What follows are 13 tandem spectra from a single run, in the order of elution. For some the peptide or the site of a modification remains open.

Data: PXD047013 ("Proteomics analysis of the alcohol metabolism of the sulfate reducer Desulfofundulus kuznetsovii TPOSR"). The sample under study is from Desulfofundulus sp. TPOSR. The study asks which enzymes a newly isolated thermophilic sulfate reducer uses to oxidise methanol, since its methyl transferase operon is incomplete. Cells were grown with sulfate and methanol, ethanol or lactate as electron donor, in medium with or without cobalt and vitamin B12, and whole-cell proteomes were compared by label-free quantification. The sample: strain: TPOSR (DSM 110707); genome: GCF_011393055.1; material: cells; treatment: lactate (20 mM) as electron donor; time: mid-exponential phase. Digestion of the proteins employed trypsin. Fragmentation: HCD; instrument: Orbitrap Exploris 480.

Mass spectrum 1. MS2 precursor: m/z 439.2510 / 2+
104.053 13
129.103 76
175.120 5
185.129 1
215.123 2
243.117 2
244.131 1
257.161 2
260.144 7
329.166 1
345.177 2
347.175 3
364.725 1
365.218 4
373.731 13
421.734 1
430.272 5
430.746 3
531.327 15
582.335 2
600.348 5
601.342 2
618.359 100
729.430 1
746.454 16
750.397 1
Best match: MKSTGVVR (confidence 0.99)
Error: +2.6 ppm
Backbone bonds with an ion: 4 of 7
From protein: Transcriptional pleiotropic regulator of transition state genes (SAMN02745219_02111, A0A1M6HUV3)
Precursor neutral mass: 876.487 Da
Order taken from the database: T4-V7
Peak assignments:
  175.12 y1
  531.33 y5
  618.36 y6
  746.45 y7
  373.73 y7^2
  260.14 b2
  347.18 b3
  257.16 y2-NH3
  600.35 y6-H2O
  729.43 y7-NH3
  364.73 y7-H2O^2
  365.22 y7-NH3^2
  243.12 b2-NH3
  329.17 b3-H2O
  345.18 internal STGV
  104.05 imm. M

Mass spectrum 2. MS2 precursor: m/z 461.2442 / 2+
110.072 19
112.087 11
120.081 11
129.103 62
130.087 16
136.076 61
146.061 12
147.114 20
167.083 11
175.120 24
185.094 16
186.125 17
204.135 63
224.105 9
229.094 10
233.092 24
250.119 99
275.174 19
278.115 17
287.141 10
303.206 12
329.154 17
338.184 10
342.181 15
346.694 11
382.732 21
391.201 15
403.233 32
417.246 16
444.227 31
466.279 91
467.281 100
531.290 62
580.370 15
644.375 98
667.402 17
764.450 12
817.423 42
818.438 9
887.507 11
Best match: NYLNNVGK (confidence 0.99)
Error: +2.5 ppm
Backbone bonds with an ion: 6 of 7
Precursor neutral mass: 920.474 Da
Order taken from the database: N1-Y2
Peak assignments:
  147.11 y1
  204.14 y2
  303.21 y3
  417.25 y4
  531.29 y5
  644.38 y6
  278.12 b2
  391.20 b3
  129.10 y1-H2O
  130.09 y1-NH3
  186.13 y2-H2O
  250.12 a2
  229.09 internal NN
  342.18 internal LNN
  136.08 imm. Y

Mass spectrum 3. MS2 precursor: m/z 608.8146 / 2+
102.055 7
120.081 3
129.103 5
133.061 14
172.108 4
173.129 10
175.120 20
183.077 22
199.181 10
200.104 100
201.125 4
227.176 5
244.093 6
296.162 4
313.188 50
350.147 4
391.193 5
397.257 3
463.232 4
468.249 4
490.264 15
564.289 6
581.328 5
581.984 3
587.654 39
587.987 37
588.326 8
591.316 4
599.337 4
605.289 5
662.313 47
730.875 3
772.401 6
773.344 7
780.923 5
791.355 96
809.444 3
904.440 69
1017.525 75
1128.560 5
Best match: AQLIEGDVTDR (confidence 0.99)
Error: +4.2 ppm
Backbone bonds with an ion: 8 of 10
From protein: Predicted transcriptional regulator with C-terminal CBS domains (SAMN02745219_02273, A0A1M6ICU8)
Precursor neutral mass: 1215.615 Da
Order taken from the database: A1-Q2, T9-D10
Peak assignments:
  175.12 y1
  391.19 y3
  490.26 y4
  605.29 y5
  662.31 y6
  791.36 y7
  904.44 y8
  1017.53 y9
  200.10 b2
  313.19 b3
  773.34 y7-H2O
  1128.56 y10-NH3
  564.29 y10-H2O^2
  183.08 b2-NH3
  296.16 b3-NH3
  172.11 a2
  173.13 internal VT-CO
  199.18 internal LI-CO
  201.13 internal VT
  227.18 internal LI
  102.06 imm. E

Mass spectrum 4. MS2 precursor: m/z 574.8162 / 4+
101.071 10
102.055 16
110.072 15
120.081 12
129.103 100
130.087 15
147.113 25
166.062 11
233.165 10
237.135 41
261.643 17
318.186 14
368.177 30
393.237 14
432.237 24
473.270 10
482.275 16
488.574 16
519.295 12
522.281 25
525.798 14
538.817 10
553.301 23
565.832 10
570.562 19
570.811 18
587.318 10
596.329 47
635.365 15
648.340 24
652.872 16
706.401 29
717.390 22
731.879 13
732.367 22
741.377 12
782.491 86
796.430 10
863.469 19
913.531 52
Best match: RVHELAKELDIESKELMQK (confidence 0.99)
Error: +4.4 ppm
Backbone bonds with an ion: 13 of 18
From protein: Translation initiation factor IF-2 (infB, A0A1M6B4N7)
Precursor neutral mass: 2295.236 Da
Order taken from the database: R1-H3, S13-K14, L16-Q18
Peak assignments:
  147.11 y1
  519.30 y4
  648.34 y5
  863.47 y7
  432.24 y7^2
  553.30 y9^2
  731.88 y12^2
  393.24 b3
  522.28 b4
  261.64 b4^2
  635.37 b5
  318.19 b5^2
  706.40 b6
  482.28 b8^2
  538.82 b9^2
  596.33 b10^2
  652.87 b11^2
  717.39 b12^2
  129.10 y1-H2O
  130.09 y1-NH3
  473.27 b8-H2O^2
  587.32 b10-H2O^2
  570.56 p-NH3^4
  237.14 internal VH
  101.07 imm. Q
  102.06 imm. E
  110.07 imm. H
  570.81 p-NH3^4 isotope

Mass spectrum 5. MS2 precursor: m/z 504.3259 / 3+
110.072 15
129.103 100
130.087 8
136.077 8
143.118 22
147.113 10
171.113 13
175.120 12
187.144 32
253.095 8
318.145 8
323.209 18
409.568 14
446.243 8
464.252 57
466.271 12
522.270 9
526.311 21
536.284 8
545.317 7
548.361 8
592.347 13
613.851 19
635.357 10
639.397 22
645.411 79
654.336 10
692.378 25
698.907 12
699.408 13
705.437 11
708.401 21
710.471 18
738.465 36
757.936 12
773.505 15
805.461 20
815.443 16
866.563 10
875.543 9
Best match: RLQQLVKPFILR (confidence 0.99)
Error: +3.4 ppm
Backbone bonds with an ion: 6 of 11
From protein: Superfamily II DNA or RNA helicase, SNF2 family (SAMN02745219_02392, A0A1M6IPZ6)
Precursor neutral mass: 1509.956 Da
Order taken from the database: R1-Q4, F9-L11
Peak assignments:
  175.12 y1
  548.36 y4
  645.41 y5
  323.21 y5^2
  773.51 y6
  526.31 b4
  639.40 b5
  738.47 b6
  866.56 b7
  710.47 a6

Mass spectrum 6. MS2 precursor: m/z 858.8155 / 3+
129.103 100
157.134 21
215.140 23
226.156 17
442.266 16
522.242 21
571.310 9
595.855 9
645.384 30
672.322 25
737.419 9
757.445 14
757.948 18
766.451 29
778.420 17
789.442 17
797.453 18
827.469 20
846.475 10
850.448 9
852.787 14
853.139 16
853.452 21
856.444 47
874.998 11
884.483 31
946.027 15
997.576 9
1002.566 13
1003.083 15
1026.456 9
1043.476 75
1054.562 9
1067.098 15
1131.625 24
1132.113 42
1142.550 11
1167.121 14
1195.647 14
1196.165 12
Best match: AIKEELGDPRVQVAAIGPAGENLVK (confidence 0.90)
Error: +2.7 ppm
Backbone bonds with an ion: 9 of 24
From protein: Aldehyde ferredoxin oxidoreductase (GFC01_00380, A0A6N7ILA7)
Precursor neutral mass: 2573.425 Da
Order taken from the database: A1-I2, G7-D8, P9-A15, P18-K25
Peak assignments:
  827.47 y8
  884.48 y9
  997.58 y10
  946.03 y19^2
  1002.57 y20^2
  1067.10 y21^2
  1131.63 y22^2
  1195.65 y23^2
  442.27 b4
  571.31 b5
  856.44 b8
  789.44 b15^2
  129.10 y1-H2O
  157.13 a2
  853.14 p-NH3^3

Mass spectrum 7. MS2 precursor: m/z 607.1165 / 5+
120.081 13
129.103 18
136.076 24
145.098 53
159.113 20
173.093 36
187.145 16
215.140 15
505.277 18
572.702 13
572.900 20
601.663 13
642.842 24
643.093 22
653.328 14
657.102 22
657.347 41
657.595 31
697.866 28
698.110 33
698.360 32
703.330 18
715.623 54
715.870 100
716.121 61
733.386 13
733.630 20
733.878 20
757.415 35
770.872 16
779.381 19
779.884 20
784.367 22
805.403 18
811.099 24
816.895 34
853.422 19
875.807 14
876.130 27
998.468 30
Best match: TAAYGHFGRTDIDLPWERTDKAEILR (confidence 0.60); another sequence or form (confidence 0.40)
Precursor neutral mass: 3030.546 Da
Peak assignments:
  757.42 y12^2
  505.28 y12^3
  657.35 y16^3
  811.10 y20^3
  572.70 y24^5
  173.09 b2
  703.33 b13^2
  145.10 a2
  120.08 imm. F
  136.08 imm. Y
  572.90 y24^5 isotope

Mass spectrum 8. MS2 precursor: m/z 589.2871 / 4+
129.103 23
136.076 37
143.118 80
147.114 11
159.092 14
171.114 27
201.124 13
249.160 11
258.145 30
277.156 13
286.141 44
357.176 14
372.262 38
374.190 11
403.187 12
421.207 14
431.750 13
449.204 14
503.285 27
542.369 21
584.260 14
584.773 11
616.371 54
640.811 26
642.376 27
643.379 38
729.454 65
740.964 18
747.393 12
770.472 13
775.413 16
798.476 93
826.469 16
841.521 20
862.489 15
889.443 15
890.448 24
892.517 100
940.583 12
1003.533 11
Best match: NGRNFWADLLEYEQEKGER (confidence 0.60); another sequence or form (confidence 0.40)
Precursor neutral mass: 2353.119 Da
Peak assignments:
  584.26 y9^2
  640.81 y10^2
  286.14 b5-H2O^2
  584.77 p-H2O^4
  136.08 imm. Y
  159.09 imm. W

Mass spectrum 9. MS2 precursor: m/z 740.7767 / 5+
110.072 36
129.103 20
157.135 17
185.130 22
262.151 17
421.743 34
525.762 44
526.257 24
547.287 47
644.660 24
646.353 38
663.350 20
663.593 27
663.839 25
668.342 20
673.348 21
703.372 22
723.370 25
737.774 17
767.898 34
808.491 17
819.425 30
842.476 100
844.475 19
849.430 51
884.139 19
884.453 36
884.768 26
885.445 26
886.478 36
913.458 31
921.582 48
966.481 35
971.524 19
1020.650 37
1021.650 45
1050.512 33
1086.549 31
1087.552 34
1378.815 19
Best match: LGVRGDWEHPYLTLMPHYEAAQIGVFGEMARR (confidence 0.60); another sequence or form (confidence 0.40)
Precursor neutral mass: 3698.847 Da
Peak assignments:
  703.37 y13^2
  767.90 y14^2
  849.43 y15^2
  966.48 y17^2
  644.66 y17^3
  913.46 b8
  1050.51 b9
  525.76 b9^2
  819.43 b14^2
  668.34 b17^3
  110.07 imm. H
Probably mixed in: ALVGKPELLVLDEPVVGLDSR/3 at m/z 740.43, with b2 185.13, y2 262.15, y5 547.29, y6 646.35, y8 842.48, b9 921.58, y9 971.52, b10 1020.65, y10 1086.55

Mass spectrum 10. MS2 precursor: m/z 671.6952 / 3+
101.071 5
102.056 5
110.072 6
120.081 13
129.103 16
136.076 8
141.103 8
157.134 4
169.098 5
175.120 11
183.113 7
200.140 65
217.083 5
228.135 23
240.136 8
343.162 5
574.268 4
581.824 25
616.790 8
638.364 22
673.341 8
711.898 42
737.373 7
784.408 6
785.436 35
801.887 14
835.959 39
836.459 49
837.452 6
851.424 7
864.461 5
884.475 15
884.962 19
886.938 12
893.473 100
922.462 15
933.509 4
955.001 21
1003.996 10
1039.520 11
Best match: NLDTFFLGAAGVREVFTR (confidence 0.90)
Error: +7.8 ppm
Backbone bonds with an ion: 7 of 17
From protein: Cobyrinate a,c-diamide synthase (cbiA, A0A1M6B9Z2)
Precursor neutral mass: 2012.064 Da
Order taken from the database: N1-L2, G8-T17
Peak assignments:
  175.12 y1
  581.82 y11^2
  638.36 y12^2
  711.90 y13^2
  785.44 y14^2
  835.96 y15^2
  893.47 y16^2
  228.14 b2
  343.16 b3
  851.42 b7
  884.48 y16-H2O^2
  884.96 y16-NH3^2
  737.37 b14-H2O^2
  200.14 a2
  217.08 internal DT
  102.06 imm. E
  120.08 imm. F
  836.46 y15^2 isotope

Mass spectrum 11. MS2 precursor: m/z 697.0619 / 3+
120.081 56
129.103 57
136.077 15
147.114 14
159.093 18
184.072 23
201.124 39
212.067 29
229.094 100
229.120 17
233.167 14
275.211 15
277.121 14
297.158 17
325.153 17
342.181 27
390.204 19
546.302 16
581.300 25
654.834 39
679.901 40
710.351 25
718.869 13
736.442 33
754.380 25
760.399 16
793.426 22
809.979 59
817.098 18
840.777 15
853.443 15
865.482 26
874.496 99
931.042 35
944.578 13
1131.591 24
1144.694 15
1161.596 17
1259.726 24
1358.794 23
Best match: NNIEFIVDSLEKVEALKK (confidence 0.99)
Error: +8.2 ppm
Backbone bonds with an ion: 10 of 17
From protein: Dissimilatory sulfite reductase beta subunit (SAMN02745219_00873, A0A1M6DA33)
Precursor neutral mass: 2088.164 Da
Order taken from the database: S9-L10, E11-L16
Peak assignments:
  147.11 y1
  275.21 y2
  944.58 y8
  1144.69 y10
  1259.73 y11
  1358.79 y12
  679.90 y12^2
  736.44 y13^2
  809.98 y14^2
  874.50 y15^2
  931.04 y16^2
  229.09 b2
  342.18 b3
  129.10 y1-H2O
  212.07 b2-NH3
  325.15 b3-NH3
  201.12 internal SL
  229.12 internal VE
  277.12 internal EF
  390.20 internal IEF
  120.08 imm. F

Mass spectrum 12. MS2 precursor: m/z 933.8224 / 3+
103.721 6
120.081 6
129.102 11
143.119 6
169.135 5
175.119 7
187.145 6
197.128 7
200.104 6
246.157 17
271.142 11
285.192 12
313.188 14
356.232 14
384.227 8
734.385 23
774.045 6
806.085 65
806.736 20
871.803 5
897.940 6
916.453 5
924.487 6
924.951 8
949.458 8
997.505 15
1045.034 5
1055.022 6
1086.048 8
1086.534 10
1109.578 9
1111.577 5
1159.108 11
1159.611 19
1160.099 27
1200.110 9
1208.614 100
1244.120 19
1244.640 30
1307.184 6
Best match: AAGIAPPLDTVNPDFRDISFLVEDAR (confidence 0.90)
Error: +7.7 ppm
Backbone bonds with an ion: 9 of 25
From protein: Citrate lyase subunit beta / citryl-CoA lyase (SAMN02745219_00139, A0A1M6AGQ1)
Precursor neutral mass: 2798.445 Da
Order taken from the database: A1-G3, P7-L8, T10-D14, F15-D24
Peak assignments:
  175.12 y1
  246.16 y2
  734.39 y12^2
  997.51 y17^2
  1055.02 y18^2
  1160.10 y20^2
  1208.61 y21^2
  200.10 b3
  313.19 b4
  384.23 b5
  1200.11 y21-NH3^2
  285.19 a4
  356.23 a5
  120.08 imm. F

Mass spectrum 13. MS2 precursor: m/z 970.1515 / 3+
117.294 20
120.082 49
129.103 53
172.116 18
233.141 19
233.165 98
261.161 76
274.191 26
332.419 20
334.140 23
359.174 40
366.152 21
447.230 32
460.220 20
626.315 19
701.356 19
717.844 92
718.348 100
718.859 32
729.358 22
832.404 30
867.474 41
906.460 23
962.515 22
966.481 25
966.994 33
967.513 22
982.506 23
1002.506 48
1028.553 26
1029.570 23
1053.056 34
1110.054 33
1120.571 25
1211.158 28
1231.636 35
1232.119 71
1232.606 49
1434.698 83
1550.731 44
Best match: IFADPFNTAGLVIDPSMHDGFIFEVR (confidence 0.65); IFADPFNTAGLVIDPSMHDGFLFEVR (confidence 0.25)
The sequence fits with Ile and with Leu.
Precursor neutral mass: 2907.433 Da
Peak assignments, taking the likeliest candidate:
  274.19 y2
  867.47 y7
  982.51 y8
  1434.70 y12
  717.84 y12^2
  966.48 y17^2
  1231.64 y22^2
  261.16 b2
  447.23 b4
  906.46 b8
  1232.61 y10-H2O
  233.17 a2
  334.14 internal FAD
  359.17 internal PFN
  460.22 internal PFNT
  120.08 imm. F
  718.35 y12^2 isotope